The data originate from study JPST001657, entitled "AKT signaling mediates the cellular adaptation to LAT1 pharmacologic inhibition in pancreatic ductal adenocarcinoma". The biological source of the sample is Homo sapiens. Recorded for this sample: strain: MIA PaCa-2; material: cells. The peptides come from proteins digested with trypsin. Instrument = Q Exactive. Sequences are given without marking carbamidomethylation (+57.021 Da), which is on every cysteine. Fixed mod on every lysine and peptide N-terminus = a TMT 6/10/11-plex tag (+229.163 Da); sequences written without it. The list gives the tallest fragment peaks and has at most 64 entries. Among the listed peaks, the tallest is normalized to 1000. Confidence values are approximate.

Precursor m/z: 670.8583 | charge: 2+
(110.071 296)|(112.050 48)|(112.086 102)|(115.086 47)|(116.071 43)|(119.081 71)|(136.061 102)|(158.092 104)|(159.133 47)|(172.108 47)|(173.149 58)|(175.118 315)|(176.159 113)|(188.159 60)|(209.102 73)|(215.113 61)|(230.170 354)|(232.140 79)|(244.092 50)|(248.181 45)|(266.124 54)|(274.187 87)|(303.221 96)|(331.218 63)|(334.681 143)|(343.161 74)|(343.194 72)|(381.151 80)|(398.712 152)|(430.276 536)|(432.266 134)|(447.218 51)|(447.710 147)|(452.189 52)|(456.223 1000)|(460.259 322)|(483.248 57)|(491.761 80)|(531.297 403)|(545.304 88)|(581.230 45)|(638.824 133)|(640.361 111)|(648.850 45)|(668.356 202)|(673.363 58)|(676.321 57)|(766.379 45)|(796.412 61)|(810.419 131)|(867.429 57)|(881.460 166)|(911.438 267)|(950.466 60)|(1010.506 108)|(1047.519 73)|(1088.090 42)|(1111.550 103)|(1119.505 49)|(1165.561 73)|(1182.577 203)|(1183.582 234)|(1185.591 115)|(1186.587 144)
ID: TEAHQDVVGR
Confidence in the match: 99%
Matched intensity: 69%; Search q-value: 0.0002; From protein: RNA cytidine acetyltransferase (NAT10, Q9H0A0); Location: 173-182; Residues whose order the peaks leave open: none
Peaks accounted for: 110.071 is imm H, 112.086 is imm R-NH3, 158.092 is y1-NH3, 175.118 is y1, 209.102 is int(AH), 215.113 is y2-NH3, 230.170 is intact tag, 232.140 is y2, 244.092 is int(QD), 266.124 is int(HQ), 303.221 is a1, 331.218 is b1, 343.161 is int(QDV), 381.151 is int(HQD), 398.712 is b5 2+, 430.276 is y4, 432.266 is a2, 447.218 is b6-H2O 2+, 447.710 is b6-NH3 2+, 452.189 is int(AHQD), 456.223 is b6 2+, 460.259 is b2, 531.297 is b3, 545.304 is y5, 640.361 is a4, 668.356 is b4, 673.363 is y6, 796.412 is b5, 810.419 is y7, 881.460 is y8, 911.438 is b6, 1010.506 is b7